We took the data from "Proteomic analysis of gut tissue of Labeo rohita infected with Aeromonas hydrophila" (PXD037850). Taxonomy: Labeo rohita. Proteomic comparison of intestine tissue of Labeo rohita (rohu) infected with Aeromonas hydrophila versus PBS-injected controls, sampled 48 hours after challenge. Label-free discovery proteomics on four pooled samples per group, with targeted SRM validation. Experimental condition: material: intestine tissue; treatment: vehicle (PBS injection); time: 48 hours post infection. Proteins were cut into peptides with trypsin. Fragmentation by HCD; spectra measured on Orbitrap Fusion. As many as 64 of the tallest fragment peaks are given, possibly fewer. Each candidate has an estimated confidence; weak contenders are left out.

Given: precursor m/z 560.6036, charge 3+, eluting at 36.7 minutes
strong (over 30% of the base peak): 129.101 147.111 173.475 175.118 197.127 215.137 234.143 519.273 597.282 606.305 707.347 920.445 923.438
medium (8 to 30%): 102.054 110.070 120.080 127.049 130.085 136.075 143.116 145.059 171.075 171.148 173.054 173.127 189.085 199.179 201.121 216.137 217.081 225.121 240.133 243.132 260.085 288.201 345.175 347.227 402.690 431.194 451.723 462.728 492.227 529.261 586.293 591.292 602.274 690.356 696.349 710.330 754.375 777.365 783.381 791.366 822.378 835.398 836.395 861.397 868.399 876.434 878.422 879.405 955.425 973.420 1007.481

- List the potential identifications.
  ELEKDVSGDTSGDLSK
Conf.: secure
Other contenders: none close

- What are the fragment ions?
  a1+ 102.054 | internal SG-H2O 127.049 | y1-H2O+ 129.101 | y1-NH3+ 130.085 | internal SG 145.059 | y1+ 147.111 | internal TS-H2O 171.075 | internal GD 173.054 | internal TS 189.085 | a2+ 215.137 | internal DT 217.081 | b2-H2O+ 225.121 | y2+ 234.143 | b2+ 243.132 | internal SGD 260.085 | y7-H2O++ 345.175 | y3+ 347.227 | y8-H2O++ 402.690 | y9-H2O++ 431.194 | y5+ 519.273 | b5-H2O+ 597.282 | y6+ 606.305 | b6-H2O+ 696.349 | y7+ 707.347 | y14-H2O++ 710.330 | b7-H2O+ 783.381 | y8+ 822.378 | y9+ 879.405 | b9-H2O+ 955.425
Probable second peptide in the scan: LSTEVVSEEK [z=2] - b2+ 201.121 | y4+ 492.227 | y5+ 591.292 | y8+ 920.445 | y9+ 1007.481